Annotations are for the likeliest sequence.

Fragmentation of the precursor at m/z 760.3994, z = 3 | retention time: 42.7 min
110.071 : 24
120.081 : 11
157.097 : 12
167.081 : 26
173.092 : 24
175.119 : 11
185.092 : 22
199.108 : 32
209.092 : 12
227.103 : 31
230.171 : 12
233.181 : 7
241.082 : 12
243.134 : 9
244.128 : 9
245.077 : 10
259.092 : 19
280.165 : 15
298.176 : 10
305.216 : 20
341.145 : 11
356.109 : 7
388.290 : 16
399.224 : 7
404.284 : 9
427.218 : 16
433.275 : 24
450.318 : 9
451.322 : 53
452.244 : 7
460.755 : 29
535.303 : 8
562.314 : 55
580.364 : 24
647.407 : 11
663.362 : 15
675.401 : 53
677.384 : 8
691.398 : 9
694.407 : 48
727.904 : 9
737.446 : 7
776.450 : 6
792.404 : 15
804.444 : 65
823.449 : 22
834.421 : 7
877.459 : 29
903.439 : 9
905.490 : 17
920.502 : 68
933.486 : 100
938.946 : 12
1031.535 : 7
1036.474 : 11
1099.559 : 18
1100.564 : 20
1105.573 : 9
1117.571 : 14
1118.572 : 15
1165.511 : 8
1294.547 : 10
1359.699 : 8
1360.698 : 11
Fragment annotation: y1 451.322, y2 580.364, y3 694.407, y4 823.449, y5 920.502, y5++ 460.755, b1 433.275, b2 562.314, b3 675.401, b4 804.444, b5 933.486, b7 1117.571, b9 1359.699, y3-NH3 677.384, y5-NH3++ 452.244, y6-H2O 1031.535, b7-H2O 1099.559, a3 647.407, a4 776.450, a5 905.490, internal PS-CO 157.097, internal PS-H2O 167.081, internal PS 185.092, internal EP-CO 199.108, internal EP-H2O 209.092, internal EP 227.103, internal EE-H2O 241.082, internal EI 243.134, internal EE 259.092, internal PSL-H2O 280.165, internal PSL 298.176, internal PEN 341.145, internal EPSL 427.218, cleaved tag 305.216, b7-H2O iso1 1100.564, b7 iso1 1118.572, b9 iso1 1360.698
Sequence: [+304.2071]-QEIEEPSLEPENEK[+304.2071] 99%
PTMs: a TMTpro tag on the N-terminus and a TMTpro tag on K14
Precursor error: -2.7 ppm
Share of listed intensity explained: 75%
Backbone bonds with an ion: 11 of 13
Organism: Homo sapiens
Measured neutral mass: 2278.176 Da
Specificity: one end was not made by the enzyme
Order taken from the database: P6-S7, L8-E9

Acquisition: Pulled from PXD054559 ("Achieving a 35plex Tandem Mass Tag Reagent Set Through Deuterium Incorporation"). The sample was prepared from Homo sapiens. Sample conditions: material: cells. The peptides come from proteins digested with trypsin. The fragmentation method was HCD.